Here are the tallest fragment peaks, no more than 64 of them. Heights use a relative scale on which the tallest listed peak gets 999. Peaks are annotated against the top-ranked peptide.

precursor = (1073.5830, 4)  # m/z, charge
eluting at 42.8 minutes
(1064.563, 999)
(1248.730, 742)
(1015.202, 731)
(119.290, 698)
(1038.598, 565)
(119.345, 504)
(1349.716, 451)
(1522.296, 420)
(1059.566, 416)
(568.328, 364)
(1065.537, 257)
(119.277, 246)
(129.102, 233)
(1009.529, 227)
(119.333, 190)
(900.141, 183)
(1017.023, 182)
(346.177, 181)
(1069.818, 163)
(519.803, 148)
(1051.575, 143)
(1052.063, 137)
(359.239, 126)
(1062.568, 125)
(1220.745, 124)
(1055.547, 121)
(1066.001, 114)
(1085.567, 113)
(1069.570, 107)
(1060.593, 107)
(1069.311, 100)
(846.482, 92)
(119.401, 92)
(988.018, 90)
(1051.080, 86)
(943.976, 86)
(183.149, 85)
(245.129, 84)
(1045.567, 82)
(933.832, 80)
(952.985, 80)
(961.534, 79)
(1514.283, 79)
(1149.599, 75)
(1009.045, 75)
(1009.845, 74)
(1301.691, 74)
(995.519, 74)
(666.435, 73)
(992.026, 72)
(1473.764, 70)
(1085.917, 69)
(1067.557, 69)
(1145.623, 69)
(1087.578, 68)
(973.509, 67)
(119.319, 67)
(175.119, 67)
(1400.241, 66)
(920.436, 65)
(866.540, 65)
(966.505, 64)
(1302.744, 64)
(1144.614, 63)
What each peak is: 1248.730 = b12, 1015.202 = y27+++, 1038.598 = b10, 1349.716 = y24++, 1522.296 = y27++, 1059.566 = b20++, 568.328 = b11++, 900.141 = y24+++, 346.177 = int. PFT, 1069.818 = precursor-NH3++++ 2nd isotope, 519.803 = b10++, 1051.575 = b20-NH3++ isotope, 1052.063 = y18++, 359.239 = y3, 1062.568 = y9, 1220.745 = a12, 1069.570 = precursor-NH3++++ isotope, 1069.311 = precursor-NH3++++, 846.482 = y7, 988.018 = y17++, 1051.080 = b20-NH3++, 245.129 = int. PF, 933.832 = y25+++, 666.435 = b6, 1473.764 = y26++, 1087.578 = y19++, 175.119 = y1, 1400.241 = y25++, 866.540 = b8, 1144.614 = y20++
Potential peptides:
- LRPVTVTVGDPIPFTPAELNAKGKDAYQHLTDKIMDAIR - fairly confident, 90%
Mods: none; Elemental formula: C192H312N52O57S; Monoisotopic mass: 4290.2835 Da; Share of listed intensity explained: 52%; Cleavages seen: 16 of 38; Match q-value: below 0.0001; Species: Akkermansia muciniphila; Neutral mass: 4290.303 Da; Residues whose order the peaks leave open: L1-V6, T7-V8, G9-D10, P16-L19, G23-L30, T31-D32, K33-D36, A37-I38

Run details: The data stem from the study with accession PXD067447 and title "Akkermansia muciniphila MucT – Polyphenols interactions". Sample from Akkermansia muciniphila ATCC BAA-835. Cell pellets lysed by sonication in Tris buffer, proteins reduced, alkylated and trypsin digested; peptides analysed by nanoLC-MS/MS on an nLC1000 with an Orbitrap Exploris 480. Enzyme: trypsin. Mass spectrometer: Orbitrap Exploris 480. Fragmentation method: HCD.